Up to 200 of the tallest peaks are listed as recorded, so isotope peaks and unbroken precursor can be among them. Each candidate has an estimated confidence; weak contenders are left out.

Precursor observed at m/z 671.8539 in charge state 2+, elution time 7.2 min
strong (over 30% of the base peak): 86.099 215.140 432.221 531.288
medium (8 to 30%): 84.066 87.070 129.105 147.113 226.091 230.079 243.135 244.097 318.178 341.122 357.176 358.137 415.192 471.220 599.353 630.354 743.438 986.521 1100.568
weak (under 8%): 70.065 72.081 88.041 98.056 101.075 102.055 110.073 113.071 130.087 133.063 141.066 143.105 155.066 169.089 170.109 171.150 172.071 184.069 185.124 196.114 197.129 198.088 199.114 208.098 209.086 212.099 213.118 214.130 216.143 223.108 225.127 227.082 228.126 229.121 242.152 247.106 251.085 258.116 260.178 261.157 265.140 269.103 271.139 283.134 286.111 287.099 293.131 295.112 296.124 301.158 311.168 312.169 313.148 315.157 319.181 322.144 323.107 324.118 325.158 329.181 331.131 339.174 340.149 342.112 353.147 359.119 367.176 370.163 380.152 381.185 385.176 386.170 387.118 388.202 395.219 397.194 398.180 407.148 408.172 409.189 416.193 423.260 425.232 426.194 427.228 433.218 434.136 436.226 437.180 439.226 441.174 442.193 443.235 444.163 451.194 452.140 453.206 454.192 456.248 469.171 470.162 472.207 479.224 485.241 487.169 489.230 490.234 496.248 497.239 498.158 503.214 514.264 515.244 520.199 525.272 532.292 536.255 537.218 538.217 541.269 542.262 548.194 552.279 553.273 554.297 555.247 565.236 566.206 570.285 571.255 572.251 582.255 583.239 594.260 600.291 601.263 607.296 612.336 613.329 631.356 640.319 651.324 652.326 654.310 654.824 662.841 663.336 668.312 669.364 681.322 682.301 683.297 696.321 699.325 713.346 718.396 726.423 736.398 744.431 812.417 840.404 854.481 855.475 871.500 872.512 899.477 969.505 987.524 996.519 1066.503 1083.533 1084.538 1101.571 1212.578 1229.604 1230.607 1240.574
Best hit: IENDQLVVNGNK
Probability: 99%
Share of listed intensity explained: 64% | Bonds covered: 11 of 11 | Measured neutral mass: 1341.693 Da | Residues the ladder does not order: none
Peak labels: imm. V at 72.081, imm. L/I at 86.099, imm. D at 88.041, imm. E at 102.055, y1-18 at 129.105, y1-17 at 130.087, y1 at 147.113, internal NG at 172.071, a2 at 215.140, a2 isotope at 216.143, b2-18 at 225.127, internal ND at 230.079, internal QL at 242.152, b2 at 243.135, internal EN at 244.097, y2 at 261.157, internal VNG at 271.139, internal NGN at 286.111, y3 at 318.178, y3 isotope at 319.181, a3 at 329.181, b3-17 at 340.149, b3 at 357.176, internal NDQ at 358.137, internal END at 359.119, y4-17 at 415.192, y4-17 isotope at 416.193, y4 at 432.221, y4 isotope at 433.218, b4-18 at 454.192, internal DQLV at 456.248, internal NDQL at 471.220, b4 at 472.207, y5-17 at 514.264, y5 at 531.288, y5 isotope at 532.292, b5-18 at 582.255, b5-17 at 583.239, y6-17 at 613.329, y6 at 630.354, y6 isotope at 631.356, prec-18^2+ at 662.841, prec-17^2+ at 663.336, b6-17 at 696.321, b6 at 713.346, y7-17 at 726.423, y7 at 743.438, y7 isotope at 744.431, b7 at 812.417, y8-17 at 854.481, y8-17 isotope at 855.475, y8 at 871.500, y8 isotope at 872.512, y9-17 at 969.505, y9 at 986.521, y9 isotope at 987.524, y10-17 at 1083.533, y10-17 isotope at 1084.538, y10 at 1100.568, y10 isotope at 1101.571, y11-17 at 1212.578, y11 at 1229.604, y11 isotope at 1230.607

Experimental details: Species of origin: Apis mellifera. Recorded for this sample: material: sperm; time: adult male, 2-3 weeks after emergence; method: MudPIT, strong cation exchange then C18, Agilent QTOF. Proteins were proteolysed with trypsin.